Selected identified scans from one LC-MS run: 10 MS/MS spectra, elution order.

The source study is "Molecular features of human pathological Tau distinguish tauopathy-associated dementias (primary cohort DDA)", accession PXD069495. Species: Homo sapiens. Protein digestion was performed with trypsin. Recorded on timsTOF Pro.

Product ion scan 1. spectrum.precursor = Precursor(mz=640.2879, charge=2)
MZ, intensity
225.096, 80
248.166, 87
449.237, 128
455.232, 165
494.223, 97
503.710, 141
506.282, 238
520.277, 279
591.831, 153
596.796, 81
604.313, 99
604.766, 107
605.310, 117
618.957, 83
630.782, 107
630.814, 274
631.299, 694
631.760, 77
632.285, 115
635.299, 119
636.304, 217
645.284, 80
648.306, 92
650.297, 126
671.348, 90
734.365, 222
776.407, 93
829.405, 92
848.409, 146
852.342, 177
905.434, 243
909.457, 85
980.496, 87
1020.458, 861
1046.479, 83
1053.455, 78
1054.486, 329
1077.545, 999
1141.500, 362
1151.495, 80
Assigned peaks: y4 = 449.237; y5 +A = 520.277; y6 +D = 635.299; y7 +V = 734.365; y8 +N = 848.409; y9 +G = 905.434; y10 +D = 1020.458
Putative IDs:
#1 MQDGNVDASQSK (0.99)
Bond coverage: 7 of 11; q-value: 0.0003

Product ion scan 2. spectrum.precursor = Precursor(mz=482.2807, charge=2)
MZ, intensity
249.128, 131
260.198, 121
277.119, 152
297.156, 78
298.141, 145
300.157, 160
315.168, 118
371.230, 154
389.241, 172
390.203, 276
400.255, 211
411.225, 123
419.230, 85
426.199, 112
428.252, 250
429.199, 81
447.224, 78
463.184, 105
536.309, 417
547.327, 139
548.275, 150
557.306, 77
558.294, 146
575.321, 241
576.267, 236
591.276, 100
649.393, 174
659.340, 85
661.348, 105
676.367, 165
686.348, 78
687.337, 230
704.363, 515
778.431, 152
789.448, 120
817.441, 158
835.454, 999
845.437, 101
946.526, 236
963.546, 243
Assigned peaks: y2 +LK = 260.198; y3 +E = 389.241; y4 +F = 536.309; y5 +I = 649.393; y6 +E = 778.431; y7 +G = 835.454; b3 +KGE = 315.168; b4 +I = 428.252; b5 +F = 575.321; b6 +E = 704.363; b7 +L = 817.441; y3-H2O = 371.230; b3-H2O = 297.156; b3-NH3 = 298.141; b4-NH3 = 411.225; b5-H2O = 557.306; b5-NH3 = 558.294; b6-H2O = 686.348; b6-NH3 = 687.337; a4 = 400.255; a5 = 547.327; a6 = 676.367; a7 = 789.448; int FE = 277.119; int GEI = 300.157; int EIF = 390.203; int GEIF = 447.224
Putative IDs:
#1 KGEIFELK (0.99)
Bond coverage: 7 of 7; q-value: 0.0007

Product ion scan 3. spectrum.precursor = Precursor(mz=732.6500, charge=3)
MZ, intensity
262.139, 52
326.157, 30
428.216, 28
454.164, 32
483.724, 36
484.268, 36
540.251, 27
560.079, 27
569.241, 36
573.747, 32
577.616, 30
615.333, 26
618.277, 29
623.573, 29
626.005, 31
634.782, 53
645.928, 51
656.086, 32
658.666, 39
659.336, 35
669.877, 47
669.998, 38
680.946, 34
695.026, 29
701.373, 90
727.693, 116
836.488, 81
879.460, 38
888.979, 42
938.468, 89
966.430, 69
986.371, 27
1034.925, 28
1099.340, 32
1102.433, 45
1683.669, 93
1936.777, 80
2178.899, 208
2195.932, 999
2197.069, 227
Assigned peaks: y2 +DK = 262.139; y4 +FM = 540.251; y8 = 1102.433; y15 3+ = 645.928; b8 = 966.430; b8 2+ = 483.724; b10 2+ +QC(+71.04) = 634.782; p = 2195.932
Putative IDs:
#1 FLNHSTEHQC(+71.04)MQEFMDK (0.90)
Bond coverage: 6 of 16; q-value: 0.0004

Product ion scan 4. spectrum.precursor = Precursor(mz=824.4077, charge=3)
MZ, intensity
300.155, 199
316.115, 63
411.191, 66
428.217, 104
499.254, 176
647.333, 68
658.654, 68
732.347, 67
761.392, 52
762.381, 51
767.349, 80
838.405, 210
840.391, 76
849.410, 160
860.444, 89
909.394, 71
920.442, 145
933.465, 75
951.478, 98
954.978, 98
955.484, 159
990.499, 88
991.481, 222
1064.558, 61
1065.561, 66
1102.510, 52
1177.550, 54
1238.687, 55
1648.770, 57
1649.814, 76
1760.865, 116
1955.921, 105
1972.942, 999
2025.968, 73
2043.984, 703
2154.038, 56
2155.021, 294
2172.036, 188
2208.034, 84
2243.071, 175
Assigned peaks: y6 = 767.349; y7 +A = 838.405; y8 +I = 951.478; y9 +L = 1064.558; y16 = 1760.865; y18 +PD = 1972.942; y19 +A = 2043.984; y20 +Q = 2172.036; y21 +A = 2243.071; b3 +DLA = 300.155; b4 +Q = 428.217; b5 +A = 499.254; y8-H2O = 933.465; y18-NH3 = 1955.921; y19-H2O = 2025.968; y20-H2O = 2154.038; y20-NH3 = 2155.021; b4-NH3 = 411.191; y9 iso1 = 1065.561
Putative IDs:
#1 DLAQAPDM(+15.99)QGGHAVLIASEEQFK (0.90)
Bond coverage: 9 of 22; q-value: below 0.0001

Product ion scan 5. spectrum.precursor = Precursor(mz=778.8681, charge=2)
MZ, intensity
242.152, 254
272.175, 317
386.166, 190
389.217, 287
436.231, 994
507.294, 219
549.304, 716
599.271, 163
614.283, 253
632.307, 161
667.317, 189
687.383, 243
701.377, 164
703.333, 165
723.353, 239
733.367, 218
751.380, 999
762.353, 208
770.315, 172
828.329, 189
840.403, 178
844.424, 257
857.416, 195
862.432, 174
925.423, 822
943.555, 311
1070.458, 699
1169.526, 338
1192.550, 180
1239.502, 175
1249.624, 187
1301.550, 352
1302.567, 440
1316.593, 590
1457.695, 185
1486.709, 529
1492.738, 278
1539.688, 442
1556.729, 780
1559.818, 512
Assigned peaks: y5 = 507.294; y7 +PM(+15.99) = 751.380; y8 +C(+71.04) = 925.423; y11 +NDF = 1301.550; b6 = 632.307; y7-CH4SO = 687.383; y10-H2O = 1169.526; b6-H2O = 614.283; p = 1556.729; int GVND = 386.166
Putative IDs:
#1 VGVNDFC(+71.04)PM(+15.99)GFGVK (0.90)
Bond coverage: 4 of 13; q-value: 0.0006

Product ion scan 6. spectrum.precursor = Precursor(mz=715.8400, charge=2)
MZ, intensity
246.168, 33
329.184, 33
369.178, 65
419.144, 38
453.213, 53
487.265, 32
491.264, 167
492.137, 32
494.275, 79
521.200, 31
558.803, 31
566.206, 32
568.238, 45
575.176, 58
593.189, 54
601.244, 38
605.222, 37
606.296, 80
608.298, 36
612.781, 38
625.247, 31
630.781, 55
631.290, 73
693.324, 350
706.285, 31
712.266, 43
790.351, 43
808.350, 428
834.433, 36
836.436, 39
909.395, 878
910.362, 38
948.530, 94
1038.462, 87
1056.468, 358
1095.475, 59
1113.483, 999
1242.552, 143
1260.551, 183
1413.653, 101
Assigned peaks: y4 = 491.264; y5 +D = 606.296; y6 +S = 693.324; y7 +D = 808.350; y8 +T = 909.395; y9 +F = 1056.468; y10 +G = 1113.483; y11 +F = 1260.551; y11 2+ = 630.781; y9-H2O = 1038.462; y10-H2O = 1095.475; y11-H2O = 1242.552; int TDSD = 419.144; int FGFT = 453.213; int DSDC(+71.04) = 492.137
Putative IDs:
#1 GIFGFTDSDC(+71.04)IGK (0.99)
Bond coverage: 8 of 12; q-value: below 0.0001

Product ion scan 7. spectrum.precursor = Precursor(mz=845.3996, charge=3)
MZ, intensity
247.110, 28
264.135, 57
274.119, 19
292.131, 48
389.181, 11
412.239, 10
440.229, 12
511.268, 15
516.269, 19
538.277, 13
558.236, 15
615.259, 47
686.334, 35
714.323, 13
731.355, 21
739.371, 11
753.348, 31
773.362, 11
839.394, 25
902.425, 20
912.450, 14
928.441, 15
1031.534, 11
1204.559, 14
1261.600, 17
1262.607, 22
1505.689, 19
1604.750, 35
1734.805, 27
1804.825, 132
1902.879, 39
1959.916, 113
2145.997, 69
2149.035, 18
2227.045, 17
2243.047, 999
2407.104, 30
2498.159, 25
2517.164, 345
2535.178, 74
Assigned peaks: y8 2+ = 538.277; y9 +E = 1204.559; y10 +G = 1261.600; y15 2+ = 902.425; y16 +V = 1902.879; y17 +G = 1959.916; y18 +W = 2145.997; y19 +P = 2243.047; b2 +QY = 292.131; b3 +P = 389.181; b6 +WGV = 731.355; b2-H2O = 274.119; b4-NH3 = 558.236; b5-NH3 = 615.259; b6-NH3 = 714.323; a2 = 264.135; p-H2O 3+ = 839.394; int PWGV = 440.229; int PWGVA = 511.268; y10 iso1 = 1262.607
Putative IDs:
#1 QYPWGVAEVENGEHC(+71.04)DFTILR (0.90)
Bond coverage: 8 of 20; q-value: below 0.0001

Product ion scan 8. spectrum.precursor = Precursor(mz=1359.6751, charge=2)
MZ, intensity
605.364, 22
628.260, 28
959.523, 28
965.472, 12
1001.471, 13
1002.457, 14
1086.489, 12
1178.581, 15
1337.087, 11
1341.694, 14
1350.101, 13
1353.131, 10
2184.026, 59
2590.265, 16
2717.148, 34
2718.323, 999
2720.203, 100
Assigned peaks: y5 = 605.364; y8 +PEQ = 959.523; y12 = 1341.694; y23 = 2590.265; b7 = 628.260; b10 +PYI = 1001.471; p = 2718.323
Putative IDs:
#1 GAGPESEPYIFQTPEGVPEQPTFLK (0.90)
Bond coverage: 6 of 24; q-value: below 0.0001

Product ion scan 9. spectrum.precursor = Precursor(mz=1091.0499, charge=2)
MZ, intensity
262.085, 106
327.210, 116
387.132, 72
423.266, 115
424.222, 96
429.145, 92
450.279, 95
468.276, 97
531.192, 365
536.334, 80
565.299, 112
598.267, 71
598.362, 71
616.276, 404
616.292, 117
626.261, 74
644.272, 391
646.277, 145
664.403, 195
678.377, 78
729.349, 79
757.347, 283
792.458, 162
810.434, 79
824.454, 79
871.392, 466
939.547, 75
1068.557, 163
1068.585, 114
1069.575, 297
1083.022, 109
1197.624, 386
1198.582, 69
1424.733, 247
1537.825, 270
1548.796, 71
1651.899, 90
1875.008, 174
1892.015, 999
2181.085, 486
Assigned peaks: y3 +YIK = 423.266; y4 +L = 536.334; y5 +Q = 664.403; y6 +Q = 792.458; y7 +F = 939.547; y8 +E = 1068.585; y9 +E = 1197.624; y11 +NL = 1424.733; y12 +L = 1537.825; y16 = 1892.015; b3 +DC(+71.04)P = 387.132; b5 +SG = 531.192; b6 +I = 644.272; b7 +L = 757.347; b8 +N = 871.392; y16-NH3 = 1875.008; b6-H2O = 626.261; a2 = 262.085; a6 = 616.276; p = 2181.085
Putative IDs:
#1 DC(+71.04)PSGILNLEEFQQLYIK (0.99)
Bond coverage: 13 of 17; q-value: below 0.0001

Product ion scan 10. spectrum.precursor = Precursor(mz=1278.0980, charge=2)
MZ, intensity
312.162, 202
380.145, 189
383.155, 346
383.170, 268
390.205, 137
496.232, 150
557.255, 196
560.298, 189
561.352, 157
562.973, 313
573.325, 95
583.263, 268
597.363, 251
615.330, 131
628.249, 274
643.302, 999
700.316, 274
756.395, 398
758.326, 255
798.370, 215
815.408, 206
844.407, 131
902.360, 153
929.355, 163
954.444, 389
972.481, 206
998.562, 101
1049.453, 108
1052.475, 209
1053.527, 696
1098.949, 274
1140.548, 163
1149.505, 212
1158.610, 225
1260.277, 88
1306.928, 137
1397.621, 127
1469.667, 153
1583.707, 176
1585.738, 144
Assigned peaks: y6 = 798.370; y9 +TSY = 1149.505; y11 +TF = 1397.621; y13 +VS = 1583.707; b4 = 383.155; b5 +L = 496.232; b6 +F = 643.302; b7 +L = 756.395; b9 +DT = 972.481; b9-H2O = 954.444; b10-H2O = 1053.527; b11-H2O = 1140.548; int SYE = 380.145
Putative IDs:
#1 (-17.03)-QAAELFLDTVSTFTSYELMDYK (0.90)
Bond coverage: 8 of 21; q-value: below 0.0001